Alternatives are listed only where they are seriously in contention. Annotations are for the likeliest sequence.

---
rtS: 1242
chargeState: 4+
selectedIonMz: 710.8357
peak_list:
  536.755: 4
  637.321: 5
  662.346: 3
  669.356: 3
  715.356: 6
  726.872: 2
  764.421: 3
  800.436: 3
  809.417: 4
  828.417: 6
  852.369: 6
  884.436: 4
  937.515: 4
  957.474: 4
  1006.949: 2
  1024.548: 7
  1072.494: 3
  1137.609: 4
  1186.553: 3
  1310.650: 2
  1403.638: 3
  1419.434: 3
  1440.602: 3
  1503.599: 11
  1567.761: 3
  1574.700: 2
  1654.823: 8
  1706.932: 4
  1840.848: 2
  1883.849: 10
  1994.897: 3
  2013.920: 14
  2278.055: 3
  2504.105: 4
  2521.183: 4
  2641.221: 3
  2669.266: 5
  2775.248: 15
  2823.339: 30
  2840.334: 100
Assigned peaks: {"b8^2": 536.76, "y6": 662.35, "y12^2": 669.36, "b5": 715.36, "y13^2": 726.87, "a6": 800.44, "y7": 809.42, "b6": 828.42, "b14^2": 852.37, "y23^3": 884.44, "y8": 937.52, "b7": 957.47, "y18^2": 1006.95, "y9": 1024.55, "b8": 1072.49, "y10": 1137.61, "b9": 1186.55, "b12": 1503.60, "y14": 1567.76, "b13": 1574.70, "y15": 1654.82, "y17": 1883.85, "y18-H2O": 1994.90, "b17-H2O": 2013.92, "b19": 2278.06, "b21-NH3": 2504.11, "b21": 2521.18, "precursor": 2840.33}
Call: (+42.01)-M(+15.99)IKHFLEDNSDDAELSKFVKDFPG, probability 0.98
Molecular formula: C127H190N30O42S
Calculated mass: 2839.3375 Da
Precursor mass error: -8.4 ppm
Bonds covered: 17 of 23
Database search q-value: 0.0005
Organism: Rattus norvegicus
Order taken from the database: I2-F5, K20-D21, F22-G24

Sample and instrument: The sample was sourced from Rattus norvegicus. Experimental condition: material: striatal slice releasate; extract: C18 microbead capture. Protease digestion: not performed. Analysis was carried out on timsTOF Pro 2.